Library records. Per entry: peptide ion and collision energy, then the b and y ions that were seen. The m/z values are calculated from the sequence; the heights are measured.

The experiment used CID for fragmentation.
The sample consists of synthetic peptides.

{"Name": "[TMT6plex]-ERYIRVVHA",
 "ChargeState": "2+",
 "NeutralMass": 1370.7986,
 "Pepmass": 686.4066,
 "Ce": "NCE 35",
 "ms2": [[227.114,11.0,"y2"],[326.182,3.0,"y3"],[359.213,10.0,"b1"],[425.251,4.0,"y4"],[429.253,1.0,"y7²⁺"],[474.285,13.0,"b5²⁺"],[507.304,45.0,"y8²⁺"],[515.314,21.0,"b2"],[523.819,6.0,"b6²⁺"],[573.353,18.0,"b7²⁺"],[581.352,5.0,"y5"],[641.883,93.0,"b8²⁺"],[678.377,100.0,"b3"],[694.436,4.0,"y6"],[791.461,3.0,"b4"],[857.499,18.0,"y7"],[947.562,5.0,"b5"],[1013.600,9.0,"y8"],[1046.631,2.0,"b6"],[1145.699,6.0,"b7"]]}

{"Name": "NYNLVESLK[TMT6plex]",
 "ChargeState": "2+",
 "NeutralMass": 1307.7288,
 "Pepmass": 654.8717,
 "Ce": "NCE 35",
 "ms2": [[278.114,10.0,"b2"],[376.276,100.0,"y1"],[392.156,10.0,"b3"],[402.755,2.0,"y5²⁺"],[489.360,34.0,"y2"],[505.241,34.0,"b4"],[516.319,6.0,"y7²⁺"],[576.392,58.0,"y3"],[597.850,5.0,"y8²⁺"],[604.309,61.0,"b5"],[705.434,86.0,"y4"],[733.352,22.0,"b6"],[804.503,53.0,"y5"],[820.384,17.0,"b7"],[917.587,13.0,"y6"],[933.468,42.0,"b8"],[1031.630,15.0,"y7"]]}

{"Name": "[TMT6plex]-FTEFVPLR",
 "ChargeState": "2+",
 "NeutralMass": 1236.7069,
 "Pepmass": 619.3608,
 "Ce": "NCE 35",
 "ms2": [[175.119,5.0,"y1"],[316.200,1.0,"y5²⁺"],[377.239,23.0,"b1"],[385.256,21.0,"y3"],[478.286,13.0,"b2"],[484.324,9.0,"y4"],[607.329,49.0,"b3"],[631.393,48.0,"y5"],[754.397,50.0,"b4"],[760.435,11.0,"y6"],[853.466,100.0,"b5"],[861.483,41.0,"y7"],[950.518,7.0,"b6"],[1063.603,32.0,"b7"]]}

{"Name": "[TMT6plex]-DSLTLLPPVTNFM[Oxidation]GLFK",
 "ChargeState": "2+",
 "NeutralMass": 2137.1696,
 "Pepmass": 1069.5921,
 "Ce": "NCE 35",
 "ms2": [[432.229,1.3,"b2"],[545.313,4.0,"b3"],[611.322,1.3,"y5"],[646.361,9.3,"b4"],[758.391,2.7,"y6"],[759.445,30.7,"b5"],[853.981,2.7,"y15²⁺"],[872.529,100.0,"b6"],[969.582,4.0,"b7"],[973.481,8.0,"y8"],[1165.703,2.7,"b9"],[1169.602,2.7,"y10"],[1266.751,58.6,"b10"],[1379.739,6.7,"y12"],[1380.794,5.3,"b11"],[1492.823,1.3,"y13"]]}

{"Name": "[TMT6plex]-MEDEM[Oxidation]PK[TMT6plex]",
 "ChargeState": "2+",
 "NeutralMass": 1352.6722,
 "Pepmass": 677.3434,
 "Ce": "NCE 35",
 "ms2": [[361.211,7.0,"b1"],[376.276,8.0,"y1"],[473.328,42.0,"y2"],[490.253,13.0,"b2"],[605.280,100.0,"b3"],[620.364,18.0,"y3"],[734.323,29.0,"b4"],[749.406,54.0,"y4"],[864.433,10.0,"y5"],[881.358,19.0,"b5"],[978.411,2.0,"b6"],[993.476,8.0,"y6"]]}

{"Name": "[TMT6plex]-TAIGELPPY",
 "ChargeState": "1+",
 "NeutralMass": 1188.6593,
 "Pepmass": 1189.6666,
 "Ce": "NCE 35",
 "ms2": [[376.187,1.0,"y3"],[402.255,4.0,"b2"],[515.339,7.0,"b3"],[572.361,5.0,"b4"],[701.403,54.0,"b5"],[814.487,100.0,"b6"],[911.540,7.0,"b7"],[1008.593,3.0,"b8"]]}